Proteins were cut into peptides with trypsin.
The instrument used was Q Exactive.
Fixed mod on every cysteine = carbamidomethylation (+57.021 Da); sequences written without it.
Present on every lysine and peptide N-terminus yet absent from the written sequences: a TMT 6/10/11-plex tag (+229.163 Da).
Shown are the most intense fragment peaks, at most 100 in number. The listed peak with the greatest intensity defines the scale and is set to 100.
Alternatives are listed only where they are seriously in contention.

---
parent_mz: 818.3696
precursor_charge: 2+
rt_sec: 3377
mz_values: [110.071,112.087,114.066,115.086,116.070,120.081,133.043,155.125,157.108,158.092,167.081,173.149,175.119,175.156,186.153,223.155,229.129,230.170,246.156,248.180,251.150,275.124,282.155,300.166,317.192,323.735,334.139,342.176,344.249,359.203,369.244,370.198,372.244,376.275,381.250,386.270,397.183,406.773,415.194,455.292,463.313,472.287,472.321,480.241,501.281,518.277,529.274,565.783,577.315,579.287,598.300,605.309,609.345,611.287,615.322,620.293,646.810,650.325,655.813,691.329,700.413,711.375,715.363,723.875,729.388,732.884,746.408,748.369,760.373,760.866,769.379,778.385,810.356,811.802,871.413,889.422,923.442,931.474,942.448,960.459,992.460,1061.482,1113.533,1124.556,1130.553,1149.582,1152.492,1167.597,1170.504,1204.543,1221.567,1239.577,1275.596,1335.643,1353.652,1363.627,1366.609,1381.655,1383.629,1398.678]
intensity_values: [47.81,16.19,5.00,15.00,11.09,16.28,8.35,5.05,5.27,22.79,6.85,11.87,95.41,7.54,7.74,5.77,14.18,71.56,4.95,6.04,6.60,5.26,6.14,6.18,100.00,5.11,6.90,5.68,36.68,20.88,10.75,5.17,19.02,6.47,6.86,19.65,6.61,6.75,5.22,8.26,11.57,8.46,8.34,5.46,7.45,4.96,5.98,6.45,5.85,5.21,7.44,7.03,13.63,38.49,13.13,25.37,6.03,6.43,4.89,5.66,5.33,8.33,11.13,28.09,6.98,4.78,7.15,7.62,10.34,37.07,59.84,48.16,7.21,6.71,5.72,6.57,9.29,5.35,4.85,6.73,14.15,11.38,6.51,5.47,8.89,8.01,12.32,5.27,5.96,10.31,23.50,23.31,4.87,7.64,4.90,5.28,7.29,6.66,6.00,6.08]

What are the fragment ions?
{"175.12": "y1", "246.16": "y2", "317.19": "y3", "579.29": "y5", "650.33": "y6", "810.36": "y7", "923.44": "y8", "386.27": "b1", "157.11": "y1-H2O", "158.09": "y1-NH3", "229.13": "y2-NH3", "300.17": "y3-NH3", "415.19": "y4-NH3", "992.46": "y9-H3PO4", "1152.49": "y10-H3PO4", "529.27": "b2-NH3", "615.32": "b3-H3PO4", "480.24": "b6-H3PO4++", "1221.57": "b8-H3PO4", "611.29": "b8-H3PO4++", "646.81": "b9-H3PO4++", "769.38": "parent-H3PO4++", "334.14": "AFD internal", "112.09": "imm(R-NH3)", "120.08": "imm(F)", "133.04": "imm(C(cam))", "230.17": "whole tag"}

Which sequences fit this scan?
{"RCS[Phospho]LCAFDAAR": "99%"}

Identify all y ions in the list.
y1, y2, y3, y5, y6, y7 and y8.